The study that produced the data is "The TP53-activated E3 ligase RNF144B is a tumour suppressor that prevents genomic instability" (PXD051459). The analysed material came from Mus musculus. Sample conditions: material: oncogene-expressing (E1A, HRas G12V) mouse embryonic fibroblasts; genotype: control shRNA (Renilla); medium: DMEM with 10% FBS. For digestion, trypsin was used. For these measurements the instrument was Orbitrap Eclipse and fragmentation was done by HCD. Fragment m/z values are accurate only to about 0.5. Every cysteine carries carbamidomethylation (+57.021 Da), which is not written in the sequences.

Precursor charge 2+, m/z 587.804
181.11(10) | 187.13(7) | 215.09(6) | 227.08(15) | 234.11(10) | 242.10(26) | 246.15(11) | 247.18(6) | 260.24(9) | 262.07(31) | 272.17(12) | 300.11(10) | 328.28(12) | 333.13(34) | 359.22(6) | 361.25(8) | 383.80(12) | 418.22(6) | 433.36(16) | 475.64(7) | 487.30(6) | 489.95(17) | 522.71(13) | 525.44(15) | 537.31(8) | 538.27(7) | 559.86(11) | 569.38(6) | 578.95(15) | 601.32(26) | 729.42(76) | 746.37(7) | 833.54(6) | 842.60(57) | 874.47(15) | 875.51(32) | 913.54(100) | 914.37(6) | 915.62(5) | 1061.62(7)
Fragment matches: y2 +AR (246.15), y3 +L (359.22), y4 +Q (487.30), y5 +N (601.32), y6 +Q (729.42), y7 +I (842.60), y8 +A (913.54), y9²⁺ +C (537.31), b2 +TC (262.07), b3 +A (333.13), a2 (234.11), a4 (418.22), parent-H2O²⁺ (578.95), y8 isotope (914.37)
Plausible peptides:
1. TCAIQNQLAR (near certain)
Cleavages seen: 8 of 9